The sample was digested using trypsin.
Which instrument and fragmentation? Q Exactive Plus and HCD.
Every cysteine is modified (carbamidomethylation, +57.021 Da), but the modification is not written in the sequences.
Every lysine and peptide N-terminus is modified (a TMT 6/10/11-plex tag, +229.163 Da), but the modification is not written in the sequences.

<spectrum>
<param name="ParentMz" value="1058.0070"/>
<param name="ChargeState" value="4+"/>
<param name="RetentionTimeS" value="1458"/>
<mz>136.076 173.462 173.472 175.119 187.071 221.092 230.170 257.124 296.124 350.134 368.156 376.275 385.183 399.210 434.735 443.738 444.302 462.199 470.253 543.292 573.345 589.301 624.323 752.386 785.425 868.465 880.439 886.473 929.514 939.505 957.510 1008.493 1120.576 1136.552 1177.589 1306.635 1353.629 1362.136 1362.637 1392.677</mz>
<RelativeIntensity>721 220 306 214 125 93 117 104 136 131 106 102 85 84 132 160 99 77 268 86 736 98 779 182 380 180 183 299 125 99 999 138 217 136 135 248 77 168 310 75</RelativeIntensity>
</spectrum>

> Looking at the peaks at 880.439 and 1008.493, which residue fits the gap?
They sit 128.054 apart, and that matches glutamine (Q) (residue mass 128.059).

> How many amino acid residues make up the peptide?
It has 34 residues.

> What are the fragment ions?
136.076	imm Y
175.119	y1
187.071	internal GE
221.092	internal YG
230.170	tag ion
257.124	internal QQ
350.134	internal YGE
385.183	internal QQQ
399.210	y3
444.302	b2
462.199	internal PSNY
573.345	b3
624.323	y5
752.386	y6
785.425	b5
868.465	b6-H2O
880.439	y7
886.473	b6
929.514	a7
939.505	b7-H2O
957.510	b7
1008.493	y8
1120.576	b8
1136.552	y9
1177.589	b9
1306.635	b10
1353.629	y22-NH3^2
1362.136	y22^2
1362.637	y22^2+i
1392.677	y11

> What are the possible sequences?
- TIEPDTAYGELSPSNYTQQQQQQQQQQQQPQSHR, probability 0.99

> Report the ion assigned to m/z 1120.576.
m/z 1120.576, ion b8, the first 8 residues (TIEPDTAY), charge 1+.